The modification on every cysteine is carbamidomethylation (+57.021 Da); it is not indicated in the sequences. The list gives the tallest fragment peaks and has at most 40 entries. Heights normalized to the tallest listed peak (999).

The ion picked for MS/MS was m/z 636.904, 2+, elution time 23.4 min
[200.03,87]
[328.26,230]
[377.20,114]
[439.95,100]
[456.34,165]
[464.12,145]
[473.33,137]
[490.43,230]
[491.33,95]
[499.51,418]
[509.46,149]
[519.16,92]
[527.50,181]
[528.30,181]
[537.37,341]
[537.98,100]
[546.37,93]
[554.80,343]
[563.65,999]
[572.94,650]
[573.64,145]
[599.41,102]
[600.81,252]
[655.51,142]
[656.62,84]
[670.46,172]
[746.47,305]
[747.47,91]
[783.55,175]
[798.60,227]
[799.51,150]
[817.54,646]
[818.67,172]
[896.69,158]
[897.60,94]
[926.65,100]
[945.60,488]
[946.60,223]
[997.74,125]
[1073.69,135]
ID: KAKKAKKLTGAE [99%]
PTMs: none | Share of listed intensity explained: 74% | Cleavages seen: 10 of 11 | Protein match: Elongation factor 3 (tef3, O94489) | Taxon: Schizosaccharomyces pombe | Order not fixed by the main ion series: G10-A11
Matched peaks:
563.65 → b11++
572.94 → y11++
817.54 → y8
945.60 → y9
499.51 → b9++
537.37 → y10++
746.47 → y7
328.26 → b3
490.43 → y5
946.60 → y9 M+1
527.50 → b5
783.55 → b7
818.67 → y8 M+1
456.34 → b4
896.69 → b8
509.46 → b5-H2O
655.51 → b6
473.33 → y9++
1073.69 → y10
997.74 → b9
377.20 → y4
491.33 → y5 M+1
897.60 → b8 M+1
747.47 → y7 M+1
200.03 → b2

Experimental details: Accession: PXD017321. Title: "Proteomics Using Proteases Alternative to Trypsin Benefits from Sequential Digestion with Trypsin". Material from Schizosaccharomyces pombe OY26 was analysed. Experimental condition: strain: oy26; material: whole cell lysate; extract: in-gel digest with GluC. The enzyme used for digestion was Glu-C. Fragmentation: CID; instrument: LTQ Orbitrap Elite. Fragment m/z values are accurate only to about 0.5.